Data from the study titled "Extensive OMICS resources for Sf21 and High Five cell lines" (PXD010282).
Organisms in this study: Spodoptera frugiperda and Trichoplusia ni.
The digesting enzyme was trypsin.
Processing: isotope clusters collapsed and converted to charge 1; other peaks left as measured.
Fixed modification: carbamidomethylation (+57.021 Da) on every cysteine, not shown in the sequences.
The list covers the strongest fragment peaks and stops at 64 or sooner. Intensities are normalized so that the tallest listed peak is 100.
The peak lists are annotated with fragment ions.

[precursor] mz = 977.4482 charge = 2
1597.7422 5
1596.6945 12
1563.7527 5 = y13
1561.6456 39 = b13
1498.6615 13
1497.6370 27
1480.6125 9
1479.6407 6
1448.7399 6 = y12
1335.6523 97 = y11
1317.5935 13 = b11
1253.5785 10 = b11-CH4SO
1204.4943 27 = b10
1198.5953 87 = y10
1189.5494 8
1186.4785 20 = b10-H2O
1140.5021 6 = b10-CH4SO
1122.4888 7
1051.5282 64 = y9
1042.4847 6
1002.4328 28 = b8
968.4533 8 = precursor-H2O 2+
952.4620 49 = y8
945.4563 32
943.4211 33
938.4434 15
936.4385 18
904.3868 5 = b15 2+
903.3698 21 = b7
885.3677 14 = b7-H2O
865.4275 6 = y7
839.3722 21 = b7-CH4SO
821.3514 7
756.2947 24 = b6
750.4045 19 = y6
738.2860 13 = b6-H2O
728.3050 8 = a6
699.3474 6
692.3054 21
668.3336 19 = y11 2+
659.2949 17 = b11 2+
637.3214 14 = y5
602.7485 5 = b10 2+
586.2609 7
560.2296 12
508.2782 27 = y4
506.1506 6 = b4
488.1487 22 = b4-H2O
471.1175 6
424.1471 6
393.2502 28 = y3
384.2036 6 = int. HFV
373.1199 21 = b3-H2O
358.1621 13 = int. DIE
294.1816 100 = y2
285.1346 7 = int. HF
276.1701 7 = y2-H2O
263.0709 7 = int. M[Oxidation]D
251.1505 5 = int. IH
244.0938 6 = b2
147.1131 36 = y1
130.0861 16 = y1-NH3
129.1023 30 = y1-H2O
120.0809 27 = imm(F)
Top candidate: ENM[Oxidation]DIHFVSDIEDVFK
Match confidence: 0.99
Mods: oxidation on M3 | Error: -0.4 ppm | Intensity explained: 80% | Bonds covered: 14 of 15 | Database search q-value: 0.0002 | Protein: Lon protease homolog, mitochondrial (LOC113493795, A0A7E5VH18) | Position in protein: 931-946 | Precursor neutral mass: 1952.882 Da